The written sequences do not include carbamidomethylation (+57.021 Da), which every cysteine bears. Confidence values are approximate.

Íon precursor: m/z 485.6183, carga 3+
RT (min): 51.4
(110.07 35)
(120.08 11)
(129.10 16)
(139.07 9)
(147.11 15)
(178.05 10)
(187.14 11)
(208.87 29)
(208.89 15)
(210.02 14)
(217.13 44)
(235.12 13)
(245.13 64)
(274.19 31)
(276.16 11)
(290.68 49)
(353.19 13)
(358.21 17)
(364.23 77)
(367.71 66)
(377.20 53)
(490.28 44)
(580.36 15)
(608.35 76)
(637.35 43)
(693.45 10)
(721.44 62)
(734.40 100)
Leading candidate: LLHPFIPFITEK 99%
Monoisotopic mass: 1453.8333 Da
Precursor mass error: -0.2 ppm
Intensity explained: 78%
Protein: Valine--tRNA ligase (valS, A0A9R0UC02)
Explained peaks: 110.07 -> immonium H; 120.08 -> immonium F; 129.10 -> y1-H2O; 147.11 -> y1; 217.13 -> internal PF-CO; 235.12 -> internal HP; 245.13 -> internal PF; 276.16 -> y2; 364.23 -> b3; 367.71 -> y6(2+); 377.20 -> y3; 490.28 -> y4; 580.36 -> a5; 608.35 -> b5; 637.35 -> y5; 721.44 -> b6; 734.40 -> y6

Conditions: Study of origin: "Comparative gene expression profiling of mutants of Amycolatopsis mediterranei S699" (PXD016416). Organism of origin: Amycolatopsis mediterranei S699. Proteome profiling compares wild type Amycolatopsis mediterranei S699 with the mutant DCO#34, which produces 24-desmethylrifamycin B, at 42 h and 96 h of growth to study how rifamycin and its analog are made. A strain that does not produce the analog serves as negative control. Recorded for this sample: material: cells. The digestion used trypsin. Spectra were acquired on Q Exactive.